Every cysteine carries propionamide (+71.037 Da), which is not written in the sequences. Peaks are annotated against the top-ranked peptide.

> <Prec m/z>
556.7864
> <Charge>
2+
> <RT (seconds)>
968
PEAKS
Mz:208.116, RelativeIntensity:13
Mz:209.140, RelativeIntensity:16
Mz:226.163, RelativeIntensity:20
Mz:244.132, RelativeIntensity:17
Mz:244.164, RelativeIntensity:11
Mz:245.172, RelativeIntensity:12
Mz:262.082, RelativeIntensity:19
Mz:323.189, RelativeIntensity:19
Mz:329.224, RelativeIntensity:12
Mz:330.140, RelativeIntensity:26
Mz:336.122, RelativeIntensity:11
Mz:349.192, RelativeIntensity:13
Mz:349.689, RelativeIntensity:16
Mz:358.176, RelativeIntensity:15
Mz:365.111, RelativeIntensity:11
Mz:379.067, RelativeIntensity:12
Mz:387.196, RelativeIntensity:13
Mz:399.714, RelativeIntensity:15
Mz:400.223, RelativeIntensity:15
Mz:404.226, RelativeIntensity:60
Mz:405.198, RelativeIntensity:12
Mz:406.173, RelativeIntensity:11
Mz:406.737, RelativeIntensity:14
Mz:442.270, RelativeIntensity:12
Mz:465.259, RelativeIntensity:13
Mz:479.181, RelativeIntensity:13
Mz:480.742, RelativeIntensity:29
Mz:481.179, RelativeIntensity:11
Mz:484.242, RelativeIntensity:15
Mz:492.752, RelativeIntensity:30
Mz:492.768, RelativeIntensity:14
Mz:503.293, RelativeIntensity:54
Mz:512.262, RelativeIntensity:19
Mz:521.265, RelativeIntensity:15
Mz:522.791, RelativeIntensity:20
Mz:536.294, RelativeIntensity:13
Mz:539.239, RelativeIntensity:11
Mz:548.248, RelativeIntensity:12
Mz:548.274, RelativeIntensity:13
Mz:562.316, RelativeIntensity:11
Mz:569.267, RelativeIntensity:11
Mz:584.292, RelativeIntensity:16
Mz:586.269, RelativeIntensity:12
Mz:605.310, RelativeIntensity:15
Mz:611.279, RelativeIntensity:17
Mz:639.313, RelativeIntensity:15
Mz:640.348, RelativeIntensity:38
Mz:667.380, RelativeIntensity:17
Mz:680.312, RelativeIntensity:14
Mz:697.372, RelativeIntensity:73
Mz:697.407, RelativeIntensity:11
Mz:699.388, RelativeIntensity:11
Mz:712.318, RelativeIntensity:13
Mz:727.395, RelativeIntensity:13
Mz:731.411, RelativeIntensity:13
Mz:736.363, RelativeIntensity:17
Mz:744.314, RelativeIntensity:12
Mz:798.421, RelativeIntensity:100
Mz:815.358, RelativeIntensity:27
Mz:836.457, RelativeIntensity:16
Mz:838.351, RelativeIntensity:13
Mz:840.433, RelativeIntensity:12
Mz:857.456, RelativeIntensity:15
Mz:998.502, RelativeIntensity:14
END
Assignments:
404.226 y4
503.293 y5 +V
640.348 y6 +H
697.372 y7 +G
349.192 y7(2+)
798.421 y8 +T
399.714 y8(2+)
492.752 y9(2+) +W
521.265 y10(2+) +G
387.196 y4-NH3
484.242 y9-NH3(2+)
512.262 y10-H2O(2+)
548.274 prec-NH3(2+)
Suggested sequence: AGWTGHVAGTR
Reliability: 99%
Elemental formula: C48H73N17O14; Theoretical neutral mass: 1111.5523 Da; Matched intensity: 38%; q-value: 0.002; Observed mass: 1111.558 Da

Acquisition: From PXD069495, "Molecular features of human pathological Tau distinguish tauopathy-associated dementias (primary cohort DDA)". Source species: Homo sapiens. Conditions of this sample: material: cerebral cortex; clinical group: Alzheimer disease; extract: sarkosyl-insoluble fraction. Cleaved with trypsin. Note that the instrument was timsTOF Pro.